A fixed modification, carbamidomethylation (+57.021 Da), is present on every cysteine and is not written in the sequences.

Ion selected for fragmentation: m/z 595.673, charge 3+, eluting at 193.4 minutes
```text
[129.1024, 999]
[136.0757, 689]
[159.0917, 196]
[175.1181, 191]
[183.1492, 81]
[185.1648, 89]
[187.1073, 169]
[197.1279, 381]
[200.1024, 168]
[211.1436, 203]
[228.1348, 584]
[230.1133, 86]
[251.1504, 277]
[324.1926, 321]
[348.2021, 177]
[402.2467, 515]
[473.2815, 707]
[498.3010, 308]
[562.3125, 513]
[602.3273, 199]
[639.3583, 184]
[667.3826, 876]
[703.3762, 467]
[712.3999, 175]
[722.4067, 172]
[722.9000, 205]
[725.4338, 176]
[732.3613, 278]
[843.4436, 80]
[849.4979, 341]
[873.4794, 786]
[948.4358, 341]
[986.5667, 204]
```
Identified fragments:
- y1, 175.12
- int(PL-CO), 183.15
- a2, 197.13
- int(PL), 211.14
- int(VQ), 228.13
- int(LH), 251.15
- b3, 324.19
- int(PLH), 348.20
- y4, 402.25
- y5, 473.28
- y11^2, 562.31
- y6, 602.33
- y13^2, 667.38
- y7, 703.38
- y14-H2O^2, 722.41
- y14-NH3^2, 722.90
- y9, 873.48
- y10, 986.57
Suggested sequence: [Gln->pyro-Glu]-QIVQPLHLGITEAGGLR
Certainty: 99%
PTMs: cyclisation to pyroglutamate on the N-terminus; Molecular formula: C80H133N23O23; Share of listed intensity explained: 62%; Species: Pseudomonas putida; Stretches of unproven order: Q1-V3, P5-L6, G9-I10, G14-L16

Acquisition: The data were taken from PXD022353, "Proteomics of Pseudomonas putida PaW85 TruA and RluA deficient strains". Taxonomy: Pseudomonas putida KT2440. Protein digestion was performed with trypsin. Instrument of acquisition: LTQ Orbitrap XL.